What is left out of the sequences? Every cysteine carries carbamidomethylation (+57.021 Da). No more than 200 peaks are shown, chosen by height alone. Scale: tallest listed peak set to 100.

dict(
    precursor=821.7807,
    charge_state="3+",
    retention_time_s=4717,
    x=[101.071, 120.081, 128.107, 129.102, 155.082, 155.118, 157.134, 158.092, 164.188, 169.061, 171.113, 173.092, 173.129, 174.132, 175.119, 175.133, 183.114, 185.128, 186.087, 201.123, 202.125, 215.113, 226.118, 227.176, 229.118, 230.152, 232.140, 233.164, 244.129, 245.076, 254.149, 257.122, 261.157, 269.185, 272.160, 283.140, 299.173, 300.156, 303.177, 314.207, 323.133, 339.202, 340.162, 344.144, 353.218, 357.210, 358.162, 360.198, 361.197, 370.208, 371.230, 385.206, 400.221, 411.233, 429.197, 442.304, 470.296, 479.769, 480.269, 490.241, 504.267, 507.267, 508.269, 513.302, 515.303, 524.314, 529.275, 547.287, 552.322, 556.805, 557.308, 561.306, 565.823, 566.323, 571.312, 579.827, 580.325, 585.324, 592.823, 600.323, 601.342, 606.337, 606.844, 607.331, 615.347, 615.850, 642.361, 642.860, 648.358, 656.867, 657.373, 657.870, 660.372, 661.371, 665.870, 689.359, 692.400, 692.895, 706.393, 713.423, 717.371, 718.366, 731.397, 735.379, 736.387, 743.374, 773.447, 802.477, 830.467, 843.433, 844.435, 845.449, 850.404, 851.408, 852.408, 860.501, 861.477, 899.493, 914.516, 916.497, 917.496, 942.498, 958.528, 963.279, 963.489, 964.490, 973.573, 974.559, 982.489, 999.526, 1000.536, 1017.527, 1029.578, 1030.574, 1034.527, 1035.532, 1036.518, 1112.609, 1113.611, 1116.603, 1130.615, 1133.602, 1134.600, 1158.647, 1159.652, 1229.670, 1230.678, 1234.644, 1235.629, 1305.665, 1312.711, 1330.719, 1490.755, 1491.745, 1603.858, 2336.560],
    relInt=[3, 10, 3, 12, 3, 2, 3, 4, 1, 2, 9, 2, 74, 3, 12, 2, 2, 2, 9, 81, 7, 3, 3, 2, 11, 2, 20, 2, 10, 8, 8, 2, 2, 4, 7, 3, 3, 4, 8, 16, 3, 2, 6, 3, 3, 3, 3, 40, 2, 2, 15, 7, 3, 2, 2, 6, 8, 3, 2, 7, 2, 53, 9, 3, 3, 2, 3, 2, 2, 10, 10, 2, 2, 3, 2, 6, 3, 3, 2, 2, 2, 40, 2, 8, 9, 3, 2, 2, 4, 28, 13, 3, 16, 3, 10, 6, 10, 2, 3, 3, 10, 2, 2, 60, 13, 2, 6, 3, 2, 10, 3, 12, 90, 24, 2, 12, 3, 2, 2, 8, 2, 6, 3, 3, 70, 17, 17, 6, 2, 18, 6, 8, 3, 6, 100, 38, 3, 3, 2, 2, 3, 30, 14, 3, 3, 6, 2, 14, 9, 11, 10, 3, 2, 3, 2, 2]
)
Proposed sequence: SLIGVDKFLGQATVALDEVFGAGR (0.99)
Modifications: none; Intensity explained: 78%; Cleavages seen: 22 of 23; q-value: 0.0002; Protein: Rab11 family-interacting protein 5 (RAB11FIP5, Q9BXF6); Measured neutral mass: 2462.320 Da; Residues the ladder does not order: S1-L2
Annotated peaks: 101.071 immonium Q, 120.081 immonium F, 155.082 AT-H2O internal, 157.134 AL-CO internal, 158.092 y1-NH3+, 171.113 IG internal, 173.092 AT internal, 173.129 a2+, 174.132 a2+ 13C, 175.119 y1+, 183.114 b2-H2O+, 185.128 AL internal, 186.087 GQ internal, 201.123 b2+, 202.125 b2+ 13C, 215.113 y2-NH3+, 227.176 LI internal, 229.118 LD internal, 232.140 y2+, 233.164 FL-CO internal, 244.129 DK internal, 245.076 DE internal, 254.149 ATV-H2O internal, 257.122 GQA internal, 261.157 FL internal, 272.160 ATV internal, 299.173 LGQ internal, 300.156 ALD internal, 303.177 y3+, 314.207 b3+, 344.144 DEV internal, 353.218 b4-H2O+, 357.210 b7++, 358.162 LDE internal, 360.198 y4+, 370.208 LGQA internal, 371.230 b4+, 385.206 IGVD internal, 400.221 GVDK internal, 429.197 ALDE internal, 442.304 a5+, 470.296 b5+, 490.241 y5-NH3+, 507.267 y5+, 508.269 y5+ 13C, 571.312 b11-NH3++, 579.827 b11++, 580.325 b11++ 13C, 585.324 b6+, 606.337 y6+, 615.347 b12++, 615.850 b12++ 13C, 656.867 b13-H2O++, 657.373 b13-H2O++ 13C, 657.870 b13-H2O++ 13C2, 665.870 b13++, 706.393 b14-H2O++, 713.423 b7+, 717.371 y14++, 735.379 y7+, 736.387 y7+ 13C, 850.404 y8+, 851.408 y8+ 13C, 852.408 y8+ 13C2, 963.489 y9+, 964.490 y9+ 13C, 973.573 b9+, 1034.527 y10+, 1035.532 y10+ 13C, 1116.603 b22++, 1133.602 y11+, 1134.600 y11+ 13C, 1158.647 b11+, 1159.652 b11+ 13C, 1234.644 y12+, 1305.665 y13+, 1312.711 b13-H2O+, 1330.719 b13+, 1490.755 y15+, 1603.858 y16+

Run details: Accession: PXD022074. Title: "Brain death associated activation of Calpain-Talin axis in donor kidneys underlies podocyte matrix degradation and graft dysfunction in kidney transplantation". Species: Homo sapiens. Sample conditions: run type: fraction series; material: kidney cortex biopsy, pooled; fraction: gel slice 05. Peptides were produced with trypsin as the protease. The peptides were measured on Q Exactive HF.